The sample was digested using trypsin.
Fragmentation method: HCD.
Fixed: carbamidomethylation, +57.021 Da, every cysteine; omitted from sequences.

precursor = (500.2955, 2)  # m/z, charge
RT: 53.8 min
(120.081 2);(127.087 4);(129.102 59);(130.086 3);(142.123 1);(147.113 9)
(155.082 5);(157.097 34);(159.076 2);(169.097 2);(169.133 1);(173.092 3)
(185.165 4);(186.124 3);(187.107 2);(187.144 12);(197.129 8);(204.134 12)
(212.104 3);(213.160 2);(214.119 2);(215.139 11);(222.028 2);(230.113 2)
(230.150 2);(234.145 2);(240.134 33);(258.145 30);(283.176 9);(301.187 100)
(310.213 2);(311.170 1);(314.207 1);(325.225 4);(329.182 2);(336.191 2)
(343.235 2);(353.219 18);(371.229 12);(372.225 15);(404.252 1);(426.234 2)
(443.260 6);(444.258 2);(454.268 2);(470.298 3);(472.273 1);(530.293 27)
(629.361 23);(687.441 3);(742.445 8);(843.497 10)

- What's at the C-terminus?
  Residue: lysine (K).

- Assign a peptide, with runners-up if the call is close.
  1. [Carbamyl]-ITLVSAAPGK | 0.99

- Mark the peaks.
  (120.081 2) [n/a];(127.087 4) [PG-CO internal];(129.102 59) [a1];(130.086 3) [y1-NH3];(142.123 1) [n/a];(147.113 9) [y1]
(155.082 5) [PG internal];(157.097 34) [b1];(159.076 2) [SA internal];(169.097 2) [AP internal];(169.133 1) [n/a];(173.092 3) [n/a]
(185.165 4) [LV-CO internal];(186.124 3) [y2-H2O];(187.107 2) [y2-NH3];(187.144 12) [TL-CO internal];(197.129 8) [TL-H2O internal];(204.134 12) [y2]
(212.104 3) [SAA-H2O internal];(213.160 2) [LV internal];(214.119 2) [n/a];(215.139 11) [TL internal];(222.028 2) [n/a];(230.113 2) [SAA internal]
(230.150 2) [a2];(234.145 2) [n/a];(240.134 33) [b2-H2O];(258.145 30) [b2];(283.176 9) [y3-H2O];(301.187 100) [y3]
(310.213 2) [n/a];(311.170 1) [n/a];(314.207 1) [TLV internal];(325.225 4) [n/a];(329.182 2) [VSAA internal];(336.191 2) [n/a]
(343.235 2) [a3];(353.219 18) [b3-H2O];(371.229 12) [b3];(372.225 15) [y4];(404.252 1) [n/a];(426.234 2) [y5-NH3]
(443.260 6) [y5];(444.258 2) [n/a];(454.268 2) [n/a];(470.298 3) [b4];(472.273 1) [n/a];(530.293 27) [y6]
(629.361 23) [y7];(687.441 3) [n/a];(742.445 8) [y8];(843.497 10) [y9]

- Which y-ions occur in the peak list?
  y1, y2, y3, y4, y5, y6, y7, y8 and y9.

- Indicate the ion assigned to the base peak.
  Peak at m/z 301.187, assigned y3: the last 3 residues (PGK), charge 1+.

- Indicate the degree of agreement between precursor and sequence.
  Since the calculated m/z is 500.2953, the error works out to +0.4 ppm.

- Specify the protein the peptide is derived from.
  Acyl-coenzyme A thioesterase 13 (ACOT13, Q9NPJ3), residues 28 to 37.